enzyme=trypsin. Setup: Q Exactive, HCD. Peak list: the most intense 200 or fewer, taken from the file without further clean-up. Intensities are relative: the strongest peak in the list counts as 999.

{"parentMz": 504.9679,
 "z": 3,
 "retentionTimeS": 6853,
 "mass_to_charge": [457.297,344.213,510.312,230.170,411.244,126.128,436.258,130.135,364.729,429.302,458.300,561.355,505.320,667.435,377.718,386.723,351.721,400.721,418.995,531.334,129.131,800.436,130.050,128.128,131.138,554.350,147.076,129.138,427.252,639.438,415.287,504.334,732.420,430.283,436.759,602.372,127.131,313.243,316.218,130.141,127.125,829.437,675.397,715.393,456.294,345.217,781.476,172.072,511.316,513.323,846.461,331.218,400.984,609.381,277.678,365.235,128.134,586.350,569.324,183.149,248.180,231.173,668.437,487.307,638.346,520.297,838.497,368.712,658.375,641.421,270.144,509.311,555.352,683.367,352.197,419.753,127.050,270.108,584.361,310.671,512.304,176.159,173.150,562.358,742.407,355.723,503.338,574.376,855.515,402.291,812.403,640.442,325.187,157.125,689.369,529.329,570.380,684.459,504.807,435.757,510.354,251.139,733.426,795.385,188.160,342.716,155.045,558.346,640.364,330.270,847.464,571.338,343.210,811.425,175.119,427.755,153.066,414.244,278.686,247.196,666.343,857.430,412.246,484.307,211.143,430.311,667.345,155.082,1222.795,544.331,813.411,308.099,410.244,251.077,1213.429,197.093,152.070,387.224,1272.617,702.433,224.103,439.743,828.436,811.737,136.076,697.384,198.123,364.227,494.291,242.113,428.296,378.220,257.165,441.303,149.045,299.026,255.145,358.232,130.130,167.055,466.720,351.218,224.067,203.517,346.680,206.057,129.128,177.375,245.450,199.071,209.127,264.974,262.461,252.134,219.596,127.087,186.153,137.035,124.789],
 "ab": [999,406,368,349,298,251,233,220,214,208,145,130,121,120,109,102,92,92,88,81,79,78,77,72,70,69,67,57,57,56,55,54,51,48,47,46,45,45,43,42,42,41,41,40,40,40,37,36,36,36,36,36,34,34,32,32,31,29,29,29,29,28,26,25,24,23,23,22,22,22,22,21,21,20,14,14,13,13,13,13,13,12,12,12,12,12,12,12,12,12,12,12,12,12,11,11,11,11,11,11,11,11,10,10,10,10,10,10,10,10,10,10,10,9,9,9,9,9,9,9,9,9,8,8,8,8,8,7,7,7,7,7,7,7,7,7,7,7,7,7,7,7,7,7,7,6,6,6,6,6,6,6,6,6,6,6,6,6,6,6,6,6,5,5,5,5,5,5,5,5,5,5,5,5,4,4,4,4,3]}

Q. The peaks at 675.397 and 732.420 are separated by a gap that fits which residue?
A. The gap comes to 57.023. The residue that fits is glycine (G), residue mass 57.021.

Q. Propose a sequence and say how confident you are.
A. [TMT6plex]-NLPINGNGK[TMT6plex]Q
How sure: 99%

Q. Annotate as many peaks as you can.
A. 147.076: y1; 561.355: y3; 675.397: y4; 732.420: y5; 846.461: y6; 344.213: b1; 457.297: b2; 554.350: b3; 667.435: b4; 781.476: b5; 838.497: b6; 487.307: y2-NH3; 544.331: y3-NH3; 658.375: y4-NH3; 715.393: y5-NH3; 829.437: y6-NH3; 316.218: a1; 429.302: a2; 639.438: a4; 172.072: int. NG; 183.149: int. LP-CO; 211.143: int. LP; 325.187: int. PIN; 415.287: int. GK[TMT6plex]; 529.329: int. NGK[TMT6plex]; 586.350: int. GNGK[TMT6plex]; 230.170: whole tag; 126.128: reporter; 127.125: reporter; 127.131: reporter; 128.128: reporter; 128.134: reporter; 129.128: reporter; 129.131: reporter; 129.138: reporter; 130.130: reporter; 130.135: reporter; 130.141: reporter; 131.138: reporter; 231.173: whole tag M+1; 345.217: b1 M+1; 458.300: b2 M+1; 555.352: b3 M+1; 562.358: y3 M+1; 640.442: a4 M+1; 668.437: b4 M+1; 733.426: y5 M+1; 847.464: y6 M+1